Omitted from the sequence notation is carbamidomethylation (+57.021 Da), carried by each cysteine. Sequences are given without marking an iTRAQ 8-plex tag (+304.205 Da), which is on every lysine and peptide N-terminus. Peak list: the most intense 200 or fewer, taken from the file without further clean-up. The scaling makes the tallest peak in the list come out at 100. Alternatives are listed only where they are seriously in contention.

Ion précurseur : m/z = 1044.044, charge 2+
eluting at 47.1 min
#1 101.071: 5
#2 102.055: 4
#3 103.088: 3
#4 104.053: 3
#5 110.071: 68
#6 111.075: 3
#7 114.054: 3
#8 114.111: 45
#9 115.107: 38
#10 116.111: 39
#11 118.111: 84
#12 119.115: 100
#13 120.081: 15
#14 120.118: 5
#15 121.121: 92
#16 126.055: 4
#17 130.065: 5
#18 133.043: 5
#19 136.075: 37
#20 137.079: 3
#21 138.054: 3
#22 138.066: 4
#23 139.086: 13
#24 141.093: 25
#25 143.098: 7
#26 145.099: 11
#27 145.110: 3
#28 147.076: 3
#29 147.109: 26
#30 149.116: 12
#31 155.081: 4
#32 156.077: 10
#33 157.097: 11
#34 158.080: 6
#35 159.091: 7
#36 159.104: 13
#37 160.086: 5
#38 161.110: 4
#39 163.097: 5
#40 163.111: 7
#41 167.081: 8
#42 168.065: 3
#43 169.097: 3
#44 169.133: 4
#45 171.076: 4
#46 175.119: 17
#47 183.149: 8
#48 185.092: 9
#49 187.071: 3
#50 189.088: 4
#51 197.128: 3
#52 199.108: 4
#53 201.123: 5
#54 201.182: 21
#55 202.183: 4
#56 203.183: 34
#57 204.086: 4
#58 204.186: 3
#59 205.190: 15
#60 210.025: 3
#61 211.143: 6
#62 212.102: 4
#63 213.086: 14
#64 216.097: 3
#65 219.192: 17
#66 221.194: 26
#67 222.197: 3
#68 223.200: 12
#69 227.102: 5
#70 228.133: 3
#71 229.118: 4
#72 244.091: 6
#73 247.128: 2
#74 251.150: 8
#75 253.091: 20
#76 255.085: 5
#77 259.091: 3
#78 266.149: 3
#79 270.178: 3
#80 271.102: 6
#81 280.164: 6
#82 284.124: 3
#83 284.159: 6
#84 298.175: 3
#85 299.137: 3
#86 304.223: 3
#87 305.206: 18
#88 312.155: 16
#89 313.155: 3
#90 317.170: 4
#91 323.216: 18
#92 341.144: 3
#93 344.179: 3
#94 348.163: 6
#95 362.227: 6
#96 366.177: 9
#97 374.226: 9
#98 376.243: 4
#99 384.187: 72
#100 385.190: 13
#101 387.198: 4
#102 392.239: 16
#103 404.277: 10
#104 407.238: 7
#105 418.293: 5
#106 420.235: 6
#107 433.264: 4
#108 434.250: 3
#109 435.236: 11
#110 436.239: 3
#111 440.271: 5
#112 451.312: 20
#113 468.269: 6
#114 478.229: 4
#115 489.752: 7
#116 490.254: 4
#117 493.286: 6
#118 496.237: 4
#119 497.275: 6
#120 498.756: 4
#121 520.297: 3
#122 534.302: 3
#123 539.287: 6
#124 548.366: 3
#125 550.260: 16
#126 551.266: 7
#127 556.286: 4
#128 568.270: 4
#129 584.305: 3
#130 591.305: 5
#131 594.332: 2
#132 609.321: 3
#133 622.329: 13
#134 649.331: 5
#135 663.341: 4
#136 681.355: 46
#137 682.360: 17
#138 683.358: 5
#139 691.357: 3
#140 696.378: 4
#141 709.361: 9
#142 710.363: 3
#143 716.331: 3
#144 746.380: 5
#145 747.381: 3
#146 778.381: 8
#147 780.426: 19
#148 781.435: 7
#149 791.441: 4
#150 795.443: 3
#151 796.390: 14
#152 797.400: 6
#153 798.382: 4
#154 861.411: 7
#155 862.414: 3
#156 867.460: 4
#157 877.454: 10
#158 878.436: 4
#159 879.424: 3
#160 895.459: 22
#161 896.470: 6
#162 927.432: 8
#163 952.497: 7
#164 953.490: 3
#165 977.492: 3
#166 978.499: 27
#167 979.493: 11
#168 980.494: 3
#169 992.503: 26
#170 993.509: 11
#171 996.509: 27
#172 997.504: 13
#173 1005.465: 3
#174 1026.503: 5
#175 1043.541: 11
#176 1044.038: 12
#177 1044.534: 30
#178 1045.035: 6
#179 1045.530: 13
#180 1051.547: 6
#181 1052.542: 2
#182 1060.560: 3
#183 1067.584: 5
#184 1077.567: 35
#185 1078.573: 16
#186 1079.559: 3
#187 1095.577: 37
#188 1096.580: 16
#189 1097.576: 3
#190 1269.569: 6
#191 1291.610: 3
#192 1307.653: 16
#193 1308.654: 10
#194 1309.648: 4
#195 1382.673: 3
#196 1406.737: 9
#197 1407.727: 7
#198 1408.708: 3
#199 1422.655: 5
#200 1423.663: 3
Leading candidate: STESSVTVPDVPSIHDL (confidence 0.99)
Molecular formula: C83[13C]7H147N22[15N]O33; Intensity explained: 54%; Neutral mass: 2086.073 Da; Peptide ends: one end was not made by the enzyme; Order not fixed by the main ion series: P9-D10
Matched peaks: 247.128 (y2); 384.187 (y3); 497.275 (y4); 584.305 (y5); 681.355 (y6); 780.426 (y7); 992.503 (y9); 392.239 (b1); 493.286 (b2); 622.329 (b3); 709.361 (b4); 796.390 (b5); 895.459 (b6); 996.509 (b7); 1095.577 (b8); 1307.653 (b10); 1406.737 (b11); 978.499 (b16++); 229.118 (y2-H2O); 366.177 (y3-H2O); 663.341 (y6-H2O); 691.357 (b4-H2O); 778.381 (b5-H2O); 877.454 (b6-H2O); 1077.567 (b8-H2O); 594.332 (a3); 1067.584 (a8); 1044.038 (precursor++); 266.149 (internal VPS-H2O); 280.164 (internal TVP-H2O); 284.159 (internal VPS); 298.175 (internal TVP); 312.155 (internal VPD); 435.236 (internal PSIH); 496.237 (internal PDVPS); 550.260 (internal PSIHD); 609.321 (internal PDVPSI); 102.055 (immonium E); 110.071 (immonium H); 114.111 (reporter); 115.107 (reporter); 116.111 (reporter); 118.111 (reporter); 119.115 (reporter); 120.118 (reporter); 121.121 (reporter); 111.075 (immonium H M+1); 313.155 (internal VPD M+1); 385.190 (y3 M+1); 436.239 (internal PSIH M+1); 551.266 (internal PSIHD M+1); 682.360 (y6 M+1); 683.358 (y6 M+2); 710.363 (b4 M+1); 781.435 (y7 M+1); 896.470 (b6 M+1); 993.509 (y9 M+1); 997.504 (b7 M+1); 1078.573 (b8-H2O M+1); 1096.580 (b8 M+1); 1097.576 (b8 M+2); 1308.654 (b10 M+1); 1309.648 (b10 M+2)

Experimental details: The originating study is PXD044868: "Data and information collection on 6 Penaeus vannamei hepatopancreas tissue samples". The sample analysed here came from Penaeus vannamei. Conditions of this sample: material: hepatopancreas; treatment: white spot syndrome virus infection; time: 12 h post infection. Digestion: trypsin. Data were collected on Q Exactive HF.